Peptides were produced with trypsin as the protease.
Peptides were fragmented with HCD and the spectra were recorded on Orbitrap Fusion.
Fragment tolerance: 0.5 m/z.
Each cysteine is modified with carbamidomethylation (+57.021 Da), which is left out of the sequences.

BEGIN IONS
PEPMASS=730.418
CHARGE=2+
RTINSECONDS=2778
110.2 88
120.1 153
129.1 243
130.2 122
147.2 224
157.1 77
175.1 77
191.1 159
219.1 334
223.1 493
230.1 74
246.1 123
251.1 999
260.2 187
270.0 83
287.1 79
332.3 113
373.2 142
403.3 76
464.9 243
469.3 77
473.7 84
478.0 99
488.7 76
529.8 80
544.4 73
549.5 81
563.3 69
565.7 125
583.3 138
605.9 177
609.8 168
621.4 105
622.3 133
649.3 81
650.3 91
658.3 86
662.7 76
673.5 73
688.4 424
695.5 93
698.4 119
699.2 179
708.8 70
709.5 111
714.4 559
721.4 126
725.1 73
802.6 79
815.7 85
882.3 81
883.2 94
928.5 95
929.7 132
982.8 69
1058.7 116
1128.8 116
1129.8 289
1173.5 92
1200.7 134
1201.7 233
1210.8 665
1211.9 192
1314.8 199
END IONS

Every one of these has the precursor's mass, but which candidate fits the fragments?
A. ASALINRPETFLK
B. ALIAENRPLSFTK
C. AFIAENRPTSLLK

Candidate C. Matched b and y ion counts: 4 for A, 1 for B and 14 for C.

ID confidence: 99%
Peaks accounted for: 120.1: Imm-F | 129.1: y1-H2O | 147.2: y1 | 191.1: a2 | 219.1: b2 | 260.2: y2 | 332.3: b3 | 373.2: y3 | 403.3: b4 | 464.9: y8^2+ | 621.4: y11^2+ | 658.3: y6 | 721.4: parent-H2O^2+ | 802.6: b7 | 882.3: b8-NH3 | 928.5: y8 | 1128.8: y10 | 1200.7: b11